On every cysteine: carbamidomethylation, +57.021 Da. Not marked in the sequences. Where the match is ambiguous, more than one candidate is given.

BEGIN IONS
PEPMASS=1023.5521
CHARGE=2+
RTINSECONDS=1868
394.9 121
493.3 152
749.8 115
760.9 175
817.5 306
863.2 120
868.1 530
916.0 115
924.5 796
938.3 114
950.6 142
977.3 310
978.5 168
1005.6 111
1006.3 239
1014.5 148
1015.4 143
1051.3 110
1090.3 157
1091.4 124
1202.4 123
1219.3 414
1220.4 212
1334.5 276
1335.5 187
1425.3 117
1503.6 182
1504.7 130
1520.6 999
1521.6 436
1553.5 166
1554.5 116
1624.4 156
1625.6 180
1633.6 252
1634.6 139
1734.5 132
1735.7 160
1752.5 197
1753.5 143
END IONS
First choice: VVLTIGEDELNNKQAQFK (0.99)
PTMs: none; Molecular formula: C90H148N24O30; Share of listed intensity explained: 89%; Backbone bonds with an ion: 13 of 17; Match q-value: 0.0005; From protein: Histidine--tRNA ligase (hisS, A0A2T5IKC9); Protein's organism: Trichococcus patagoniensis; Neutral mass: 2045.090 Da; Order taken from the database: G6-E7, N12-Q14
Assignments: 394.9 [b4-H2O]; 493.3 [y4]; 760.9 [y13^2+]; 817.5 [y14^2+]; 863.2 [y7]; 868.1 [y15^2+]; 924.5 [y16^2+]; 938.3 [b9-H2O]; 950.6 [b17^2+]; 977.3 [y8]; 978.5 [y8 isotope]; 1014.5 [precursor-H2O^2+]; 1051.3 [b10-H2O]; 1090.3 [y9]; 1091.4 [y9 isotope]; 1202.4 [y10-NH3]; 1219.3 [y10]; 1220.4 [y10 isotope]; 1334.5 [y11]; 1335.5 [y11 isotope]; 1503.6 [y13-NH3]; 1504.7 [y13-NH3 isotope]; 1520.6 [y13]; 1521.6 [y13 isotope]; 1553.5 [b14]; 1554.5 [b14 isotope]; 1624.4 [b15]; 1633.6 [y14]; 1634.6 [y14 isotope]; 1734.5 [y15]; 1735.7 [b16-NH3]; 1752.5 [b16]; 1753.5 [b16 isotope]

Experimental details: Sample origin: Trichococcus patagoniensis. Sample details: strain: DSM 18806T; material: cells; treatment: growth at 30 °C; extract: French press lysate, in-gel tryptic digest; fraction: gel slice b. Cleavage enzyme: trypsin. Tandem mass spectra were obtained on LTQ Orbitrap by means of CID fragmentation. Fragment m/z values are accurate only to about 0.5.